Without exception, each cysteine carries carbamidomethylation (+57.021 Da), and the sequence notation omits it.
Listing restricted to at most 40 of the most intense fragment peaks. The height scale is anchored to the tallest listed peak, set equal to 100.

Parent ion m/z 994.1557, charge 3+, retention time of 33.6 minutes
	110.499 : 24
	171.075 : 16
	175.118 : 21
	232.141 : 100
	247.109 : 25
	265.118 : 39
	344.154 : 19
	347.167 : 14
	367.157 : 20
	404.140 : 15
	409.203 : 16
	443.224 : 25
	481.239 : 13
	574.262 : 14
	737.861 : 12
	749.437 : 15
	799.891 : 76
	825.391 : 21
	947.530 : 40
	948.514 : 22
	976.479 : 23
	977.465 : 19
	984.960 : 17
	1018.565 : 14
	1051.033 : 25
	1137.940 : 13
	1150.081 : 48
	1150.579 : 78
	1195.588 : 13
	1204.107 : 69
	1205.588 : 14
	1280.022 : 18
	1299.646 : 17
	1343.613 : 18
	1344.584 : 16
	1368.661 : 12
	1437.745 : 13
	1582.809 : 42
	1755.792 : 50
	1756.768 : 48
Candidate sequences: {"SGAQVMPPESEATLPVQAQSEDNEKPLK": 0.60}
Observed mass: 2979.445 Da
Peak labels: 344.154 -> b4, 443.224 -> b5, 574.262 -> b6, 1195.588 -> y22-NH3(2+), 1204.107 -> y22(2+), 1368.661 -> y12-H2O, 1582.809 -> y14

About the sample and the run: Source species: Bos taurus. Sample conditions: strain: Holstein; material: rumen epithelium. Enzymatic digestion was performed using trypsin. Instrument: Q Exactive HF, HCD.